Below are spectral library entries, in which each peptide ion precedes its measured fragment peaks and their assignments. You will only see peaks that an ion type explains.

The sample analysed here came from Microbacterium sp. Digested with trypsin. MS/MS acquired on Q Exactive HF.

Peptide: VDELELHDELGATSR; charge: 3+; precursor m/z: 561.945
129.067, 0.05 <internal-GA>
158.093, 0.19 <y1-NH3+>
175.119, 0.59 <y1+>
187.107, 0.73 <a2+>
215.102, 0.93 <b2+>
215.140, 0.27 <internal-EL-CO>
217.082, 0.08 <internal-DE-CO>
225.124, 0.06 <internal-EL-H2O>
230.114, 0.10 <internal-GAT>
243.134, 0.37 <internal-EL>
245.077, 0.62 <internal-DE>
245.123, 0.06 <y2-NH3+>
251.151, 0.09 <internal-LH>
253.092, 0.11 <internal-HD>
344.145, 0.10 <b3+>
358.160, 0.27 <internal-DEL>
363.197, 0.19 <y3+>
366.177, 0.06 <internal-LHD>
372.178, 0.06 <internal-ELE>
434.234, 0.06 <y4+>
491.257, 0.83 <y5+>
549.780, 0.06 <y10++>
604.342, 0.39 <y6+>
733.380, 0.40 <y7+>
735.371, 0.06 <y13++>
830.404, 0.06 <y8-H2O+>
848.409, 1.00 <y8+>
985.470, 0.78 <y9+>
1098.551, 0.27 <y10+>
1227.587, 0.06 <y11+>
Reliability: 99%

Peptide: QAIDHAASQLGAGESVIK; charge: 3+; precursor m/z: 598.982
129.102, 0.24 <y1-H2O+>
130.086, 0.08 <y1-NH3+>
147.113, 0.23 <y1+>
172.108, 0.09 <a2+>
183.077, 0.46 <b2-NH3+>
200.103, 0.94 <b2+>
260.197, 0.22 <y2+>
299.172, 0.07 <internal-QLG>
359.263, 0.05 <y3+>
410.203, 0.16 <b4-H2O+>
446.297, 0.19 <y4+>
547.263, 0.06 <b5-H2O+>
548.246, 0.05 <b5-NH3+>
619.284, 0.18 <b6-NH3+>
632.358, 0.30 <y6+>
690.323, 0.42 <b7-NH3+>
703.400, 0.17 <y7+>
760.421, 1.00 <y8+>
873.498, 0.30 <y9+>
904.428, 0.09 <b9-H2O+>
905.412, 0.24 <b9-NH3+>
Reliability: 99%